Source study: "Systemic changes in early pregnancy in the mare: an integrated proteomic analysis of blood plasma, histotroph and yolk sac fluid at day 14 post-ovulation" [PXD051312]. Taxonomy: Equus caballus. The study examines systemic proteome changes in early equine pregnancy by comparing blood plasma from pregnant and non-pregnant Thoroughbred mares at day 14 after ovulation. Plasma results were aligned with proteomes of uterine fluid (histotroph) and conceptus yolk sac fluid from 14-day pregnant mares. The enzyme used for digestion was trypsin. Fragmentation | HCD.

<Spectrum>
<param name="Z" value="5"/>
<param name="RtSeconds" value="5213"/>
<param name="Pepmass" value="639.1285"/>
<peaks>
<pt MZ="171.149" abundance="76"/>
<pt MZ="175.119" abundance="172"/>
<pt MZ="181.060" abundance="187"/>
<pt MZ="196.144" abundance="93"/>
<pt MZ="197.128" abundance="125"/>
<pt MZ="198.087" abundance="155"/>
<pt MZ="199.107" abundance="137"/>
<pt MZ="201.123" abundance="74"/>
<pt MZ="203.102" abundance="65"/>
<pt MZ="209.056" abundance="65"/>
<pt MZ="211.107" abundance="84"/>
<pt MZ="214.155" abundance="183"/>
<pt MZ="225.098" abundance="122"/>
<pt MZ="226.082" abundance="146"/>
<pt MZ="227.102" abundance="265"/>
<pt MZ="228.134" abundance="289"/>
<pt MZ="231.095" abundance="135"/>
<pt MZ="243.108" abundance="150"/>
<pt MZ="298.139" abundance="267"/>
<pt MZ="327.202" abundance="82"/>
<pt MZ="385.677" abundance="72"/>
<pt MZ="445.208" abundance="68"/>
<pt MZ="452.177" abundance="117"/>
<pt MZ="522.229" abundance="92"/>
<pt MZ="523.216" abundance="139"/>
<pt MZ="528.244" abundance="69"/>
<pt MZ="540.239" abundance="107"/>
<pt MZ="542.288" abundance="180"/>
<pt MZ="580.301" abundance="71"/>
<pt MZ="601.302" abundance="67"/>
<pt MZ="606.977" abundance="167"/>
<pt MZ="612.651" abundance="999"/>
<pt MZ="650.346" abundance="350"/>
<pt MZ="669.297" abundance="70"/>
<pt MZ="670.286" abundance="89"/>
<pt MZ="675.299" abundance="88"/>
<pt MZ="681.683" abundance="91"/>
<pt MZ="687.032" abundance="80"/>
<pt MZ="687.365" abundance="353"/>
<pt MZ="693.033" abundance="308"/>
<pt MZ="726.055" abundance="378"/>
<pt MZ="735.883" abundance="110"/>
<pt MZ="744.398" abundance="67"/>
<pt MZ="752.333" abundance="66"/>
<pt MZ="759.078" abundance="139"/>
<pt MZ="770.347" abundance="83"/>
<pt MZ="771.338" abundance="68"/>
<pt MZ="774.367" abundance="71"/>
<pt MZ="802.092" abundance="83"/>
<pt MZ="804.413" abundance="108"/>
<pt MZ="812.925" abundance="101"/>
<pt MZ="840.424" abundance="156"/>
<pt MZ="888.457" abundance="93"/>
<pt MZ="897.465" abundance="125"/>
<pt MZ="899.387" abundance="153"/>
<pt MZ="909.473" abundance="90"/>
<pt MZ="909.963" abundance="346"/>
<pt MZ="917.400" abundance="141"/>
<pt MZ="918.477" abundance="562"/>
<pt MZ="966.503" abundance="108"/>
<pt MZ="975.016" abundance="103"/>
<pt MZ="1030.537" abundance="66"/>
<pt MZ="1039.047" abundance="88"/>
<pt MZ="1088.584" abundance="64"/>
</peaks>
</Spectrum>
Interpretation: QNPEAFTEVVQLPNHFSNRYYNRLVR (probable)
Modified residues: none | Formula: C143H215N43O41 | Calculated mass: 3190.6061 Da | Matched intensity: 71% | Bond coverage: 12 of 25 | Protein match: Stanniocalcin-1 (STC1, A0A9L0SBT2) | Position in protein: 165-190 | Measured neutral mass: 3190.606 Da | Order taken from the database: Q1-N2, P3-A5, F6-T7, F16-V25
Assigned peaks: y1 = 175.119, int. PE-CO = 199.107, b2-H2O = 225.098, b2-NH3 = 226.082, int. PE = 227.102, int. VQ = 228.134, b2 = 243.108, int. PEA = 298.139, int. VVQ = 327.202, int. PEAF = 445.208, b4-NH3 = 452.177, b5-H2O = 522.229, b5-NH3 = 523.216, b5 = 540.239, y12+++ = 542.288, y13+++ = 580.301, y14+++ = 612.651, y15+++ = 650.346, b6-H2O = 669.297, b6-NH3 = 670.286, int. PEAFTE = 675.299, y16+++ = 693.033, y17+++ = 726.055, y11-NH3++ = 735.883, y11++ = 744.398, y18+++ = 759.078, b7-H2O = 770.347, y19+++ = 802.092, y12-NH3++ = 804.413, y12++ = 812.925, b8-H2O = 899.387, y14-H2O++ = 909.473, y14-NH3++ = 909.963, b8 = 917.400, y14++ = 918.477, y15++ = 975.016, y16-NH3++ = 1030.537, y16++ = 1039.047, y17++ = 1088.584